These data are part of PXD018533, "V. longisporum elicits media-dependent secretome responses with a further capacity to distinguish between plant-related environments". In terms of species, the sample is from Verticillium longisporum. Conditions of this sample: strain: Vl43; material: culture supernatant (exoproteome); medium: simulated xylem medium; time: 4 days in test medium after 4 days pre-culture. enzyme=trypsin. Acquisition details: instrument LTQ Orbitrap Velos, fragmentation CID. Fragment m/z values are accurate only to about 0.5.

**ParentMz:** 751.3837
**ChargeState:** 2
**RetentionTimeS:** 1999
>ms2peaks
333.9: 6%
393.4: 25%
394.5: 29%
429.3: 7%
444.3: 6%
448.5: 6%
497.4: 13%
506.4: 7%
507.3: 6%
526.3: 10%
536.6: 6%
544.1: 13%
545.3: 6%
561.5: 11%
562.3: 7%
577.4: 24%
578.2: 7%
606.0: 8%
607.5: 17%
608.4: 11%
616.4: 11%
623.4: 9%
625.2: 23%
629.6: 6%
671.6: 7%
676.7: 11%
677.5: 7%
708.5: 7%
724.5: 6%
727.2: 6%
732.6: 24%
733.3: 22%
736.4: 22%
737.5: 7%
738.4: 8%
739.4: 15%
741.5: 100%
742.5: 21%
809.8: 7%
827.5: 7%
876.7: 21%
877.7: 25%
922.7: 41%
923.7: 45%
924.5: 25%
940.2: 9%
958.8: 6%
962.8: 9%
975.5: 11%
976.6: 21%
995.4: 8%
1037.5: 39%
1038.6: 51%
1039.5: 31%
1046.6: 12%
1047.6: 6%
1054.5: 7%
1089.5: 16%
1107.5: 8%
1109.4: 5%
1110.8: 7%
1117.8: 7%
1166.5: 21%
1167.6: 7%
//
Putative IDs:
* AAIQAAVDSINSGQ(deam)R - fairly confident
* AAIQAAVDSIN(deam)SGQR - doubtful
Modified residues: deamidation on Q14 | Formula: C61H104N20O24 | Precursor mass error: -0.3 ppm | Matched intensity: 20% | Bonds covered: 4 of 14 | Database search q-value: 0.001 | Observed mass: 1500.753 Da
Fragment ions (top candidate):
ion	m/z
b10-NH3	923.7
b10-H2O	922.7
y8	877.7
b10-NH3 M+1	924.5
y9	976.6
b7-H2O	607.5
b6	526.3
b9	827.5
y4	448.5